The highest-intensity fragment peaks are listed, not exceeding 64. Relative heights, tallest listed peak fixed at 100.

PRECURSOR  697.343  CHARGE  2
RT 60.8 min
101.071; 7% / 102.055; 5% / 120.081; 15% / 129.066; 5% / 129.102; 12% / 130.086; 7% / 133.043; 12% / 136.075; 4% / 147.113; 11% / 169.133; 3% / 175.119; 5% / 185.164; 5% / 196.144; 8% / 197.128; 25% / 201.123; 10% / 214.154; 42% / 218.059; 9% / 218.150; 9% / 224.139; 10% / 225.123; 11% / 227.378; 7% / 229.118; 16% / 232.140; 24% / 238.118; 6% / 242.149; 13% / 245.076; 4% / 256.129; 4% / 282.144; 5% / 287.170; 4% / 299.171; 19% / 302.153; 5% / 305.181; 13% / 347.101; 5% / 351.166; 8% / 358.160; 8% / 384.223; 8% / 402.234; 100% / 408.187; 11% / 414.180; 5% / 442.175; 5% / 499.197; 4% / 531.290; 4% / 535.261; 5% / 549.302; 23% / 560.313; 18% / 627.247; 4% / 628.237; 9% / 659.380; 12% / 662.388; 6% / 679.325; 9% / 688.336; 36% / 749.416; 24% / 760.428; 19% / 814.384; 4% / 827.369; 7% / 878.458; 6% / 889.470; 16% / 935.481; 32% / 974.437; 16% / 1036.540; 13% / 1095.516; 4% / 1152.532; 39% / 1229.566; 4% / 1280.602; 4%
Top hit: QLGC(+57.02)GESLFPSAK, probability 99%
Modified residues: carbamidomethylation on C4
Share of listed intensity explained: 69%
Bonds covered: 11 of 12
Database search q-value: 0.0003
Annotation:
- a1, 101.071
- immonium E, 102.055
- immonium F, 120.081
- y1-H2O, 129.102
- y1-NH3, 130.086
- immonium C(cam), 133.043
- y1, 147.113
- y2-NH3, 201.123
- a2, 214.154
- int. GC(+57.02), 218.059
- y2, 218.150
- b2-H2O, 224.139
- b2-NH3, 225.123
- int. PSA-H2O, 238.118
- b2, 242.149
- int. PSA, 256.129
- b3-NH3, 282.144
- y3-H2O, 287.170
- b3, 299.171
- y3, 305.181
- int. C(+57.02)GE, 347.101
- y4-H2O, 384.223
- y4, 402.234
- b4-NH3, 442.175
- b5-NH3, 499.197
- y5-H2O, 531.290
- y5, 549.302
- b6-NH3, 628.237
- y6, 662.388
- precursor-H2O 2+, 688.336
- y7, 749.416
- b8-H2O, 827.369
- y8, 878.458
- y9, 935.481
- b9-H2O, 974.437
- y10, 1095.516
- y11, 1152.532
- b12-H2O, 1229.566

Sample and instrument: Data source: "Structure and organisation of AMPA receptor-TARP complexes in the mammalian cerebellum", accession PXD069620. Origin (species): Sus scrofa domesticus. Native AMPA receptor complexes were purified from pig cerebellar synaptosomes with a GluA4-selective nanobody and analysed by label-free semi-quantitative proteomics to define core subunit and auxiliary subunit (TARP) composition. Triplicate purifications compared digitonin solubilisation, solubilisation with LMNG, and digitonin solubilisation after immunodepletion of GluA2. Experimental condition: material: cerebellar synaptosome AMPA receptor complexes; treatment: GluA4 nanobody (Nb74) pull-down. Proteins were digested with trypsin. Note that the data were acquired on Q Exactive Plus with HCD fragmentation.